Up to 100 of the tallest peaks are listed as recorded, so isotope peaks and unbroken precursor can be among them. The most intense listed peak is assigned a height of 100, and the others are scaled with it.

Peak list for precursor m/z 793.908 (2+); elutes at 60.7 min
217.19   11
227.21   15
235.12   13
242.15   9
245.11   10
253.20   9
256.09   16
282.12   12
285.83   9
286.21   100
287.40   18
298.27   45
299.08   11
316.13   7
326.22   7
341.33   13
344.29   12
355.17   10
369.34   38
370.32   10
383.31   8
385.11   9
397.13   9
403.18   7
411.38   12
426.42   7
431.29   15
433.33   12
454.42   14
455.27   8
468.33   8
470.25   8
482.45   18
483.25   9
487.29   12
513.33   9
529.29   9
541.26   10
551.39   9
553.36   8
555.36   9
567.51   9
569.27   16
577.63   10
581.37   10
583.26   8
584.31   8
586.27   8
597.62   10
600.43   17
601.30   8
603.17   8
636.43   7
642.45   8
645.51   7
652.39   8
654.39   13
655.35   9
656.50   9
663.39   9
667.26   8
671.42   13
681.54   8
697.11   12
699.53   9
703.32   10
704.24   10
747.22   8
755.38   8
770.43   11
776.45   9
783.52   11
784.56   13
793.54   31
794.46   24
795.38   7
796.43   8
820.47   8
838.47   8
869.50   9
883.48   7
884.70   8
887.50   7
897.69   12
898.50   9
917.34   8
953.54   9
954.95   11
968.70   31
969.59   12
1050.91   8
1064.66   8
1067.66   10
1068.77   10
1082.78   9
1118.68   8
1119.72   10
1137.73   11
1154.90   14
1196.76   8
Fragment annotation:
mz,ion
286.21,y3 +PVA
433.33,y4 +M[Oxidation]
298.27,b3 +LAL
369.34,b4 +A
482.45,b5 +L
654.39,b7 +GD
783.52,b8 +E
968.70,b10 +NA
1067.66,b11 +V
636.43,b7-18
341.33,a4
454.42,a5
370.32,b4 isotope
969.59,b10 isotope
Proposed peptide: LALALGDENAVSM[Oxidation]PVA
Estimated probability: 99%
PTMs: oxidation on M13
Chemical formula: C68H115N17O24S
Peptide ends: one end was not made by the enzyme
Residues the ladder does not order: L1-L3, G6-D7, N9-A10, P14-A16

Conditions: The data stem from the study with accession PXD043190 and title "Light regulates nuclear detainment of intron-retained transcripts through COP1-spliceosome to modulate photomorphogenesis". The material is from Arabidopsis thaliana. Experimental condition: genotype: DCS4 overexpression (Flag tag); treatment: immunoprecipitation bait DCS4 (Flag tag). Peptides were generated by digestion with trypsin. Spectra were recorded on Orbitrap Fusion using HCD fragmentation. Expect fragment mass errors of up to 0.5 m/z.